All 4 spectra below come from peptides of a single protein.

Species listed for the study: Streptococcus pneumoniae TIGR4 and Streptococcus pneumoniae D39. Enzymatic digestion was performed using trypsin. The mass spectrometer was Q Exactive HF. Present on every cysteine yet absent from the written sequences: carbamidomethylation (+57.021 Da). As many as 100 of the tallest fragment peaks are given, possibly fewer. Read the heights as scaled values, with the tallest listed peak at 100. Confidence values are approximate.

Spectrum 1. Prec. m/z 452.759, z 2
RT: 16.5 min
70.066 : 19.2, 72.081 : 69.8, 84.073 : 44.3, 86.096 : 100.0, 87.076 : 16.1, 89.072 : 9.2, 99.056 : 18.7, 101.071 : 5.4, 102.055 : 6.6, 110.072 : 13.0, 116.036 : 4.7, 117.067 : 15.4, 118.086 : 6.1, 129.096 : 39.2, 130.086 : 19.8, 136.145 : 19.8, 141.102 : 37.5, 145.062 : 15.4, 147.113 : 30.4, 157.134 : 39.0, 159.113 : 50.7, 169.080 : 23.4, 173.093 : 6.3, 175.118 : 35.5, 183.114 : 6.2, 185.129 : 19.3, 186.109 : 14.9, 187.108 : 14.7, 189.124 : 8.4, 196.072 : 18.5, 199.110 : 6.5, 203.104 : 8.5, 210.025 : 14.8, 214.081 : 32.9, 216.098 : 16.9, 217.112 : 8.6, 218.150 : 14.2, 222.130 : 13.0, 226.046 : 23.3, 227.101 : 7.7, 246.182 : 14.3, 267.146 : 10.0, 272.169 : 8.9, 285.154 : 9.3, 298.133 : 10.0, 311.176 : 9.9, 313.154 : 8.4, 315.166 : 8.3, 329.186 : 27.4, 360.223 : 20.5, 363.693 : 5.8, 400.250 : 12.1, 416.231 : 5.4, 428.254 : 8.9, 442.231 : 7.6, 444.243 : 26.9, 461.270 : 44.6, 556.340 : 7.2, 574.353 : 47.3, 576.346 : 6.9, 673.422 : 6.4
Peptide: GSSVITNVK 99%
Assigned peaks: {"V immonium": 72.081, "L/I immonium": 86.096, "a2": 117.067, "y1-NH3": 130.086, "b2": 145.062, "y1": 147.113, "b3-H2O": 214.081, "y2": 246.182, "b4-H2O": 313.154, "internal TNV": 315.166, "y3": 360.223, "b5": 444.243, "y4": 461.270, "y5-H2O": 556.340, "y5": 574.353, "y6": 673.422}

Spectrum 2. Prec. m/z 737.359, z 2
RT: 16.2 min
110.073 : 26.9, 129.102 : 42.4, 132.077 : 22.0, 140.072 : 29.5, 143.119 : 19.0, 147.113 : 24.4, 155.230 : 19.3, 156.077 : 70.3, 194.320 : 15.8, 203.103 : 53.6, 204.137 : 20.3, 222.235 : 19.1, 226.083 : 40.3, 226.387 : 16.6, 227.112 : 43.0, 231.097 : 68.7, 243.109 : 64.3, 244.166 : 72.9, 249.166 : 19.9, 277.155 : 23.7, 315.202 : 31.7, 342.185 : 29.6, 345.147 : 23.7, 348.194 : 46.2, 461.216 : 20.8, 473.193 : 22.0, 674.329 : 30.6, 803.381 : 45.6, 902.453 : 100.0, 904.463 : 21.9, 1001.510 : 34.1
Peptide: TENQVVETEEAPK 99%
Assigned peaks: {"y1-H2O": 129.102, "y1": 147.113, "a2": 203.103, "b2": 231.097, "internal NQ": 243.109, "y2": 244.166, "y3": 315.202, "b3": 345.147, "b4": 473.193, "y6": 674.329, "y7": 803.381, "y8": 902.453, "y9": 1001.510}

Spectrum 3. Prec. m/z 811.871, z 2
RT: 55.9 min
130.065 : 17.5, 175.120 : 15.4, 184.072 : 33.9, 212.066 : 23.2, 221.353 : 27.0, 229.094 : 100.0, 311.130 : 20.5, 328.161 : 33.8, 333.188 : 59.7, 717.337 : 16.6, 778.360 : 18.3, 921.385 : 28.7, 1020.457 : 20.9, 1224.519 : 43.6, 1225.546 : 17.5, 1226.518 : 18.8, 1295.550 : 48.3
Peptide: NNVAGFVNNMNDGTR 99%
Assigned peaks: {"y1": 175.120, "b2-NH3": 212.066, "b2": 229.094, "b3-NH3": 311.130, "b3": 328.161, "y3": 333.188, "y8": 921.385, "y9": 1020.457, "y11": 1224.519}

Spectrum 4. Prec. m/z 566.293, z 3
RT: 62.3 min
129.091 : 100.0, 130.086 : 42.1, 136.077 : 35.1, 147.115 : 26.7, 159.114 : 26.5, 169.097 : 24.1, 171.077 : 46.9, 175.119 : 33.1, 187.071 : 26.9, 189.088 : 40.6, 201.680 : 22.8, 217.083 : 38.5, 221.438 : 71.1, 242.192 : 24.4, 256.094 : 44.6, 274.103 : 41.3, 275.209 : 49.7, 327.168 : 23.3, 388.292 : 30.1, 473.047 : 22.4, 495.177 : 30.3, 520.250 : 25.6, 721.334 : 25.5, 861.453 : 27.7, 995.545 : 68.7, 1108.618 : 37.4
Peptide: TDGESVLSDEYIIKK 99%
Assigned peaks: {"y1-NH3": 130.086, "Y immonium": 136.077, "y1": 147.115, "internal GE": 187.071, "a2": 189.088, "b2": 217.083, "b3-H2O": 256.094, "b3": 274.103, "y2": 275.209, "y3": 388.292, "internal SDEY": 495.177, "y8": 995.545, "y9": 1108.618}

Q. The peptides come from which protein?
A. Zinc metalloprotease ZmpB (zmpB, Q9L7Q2, Streptococcus pneumoniae).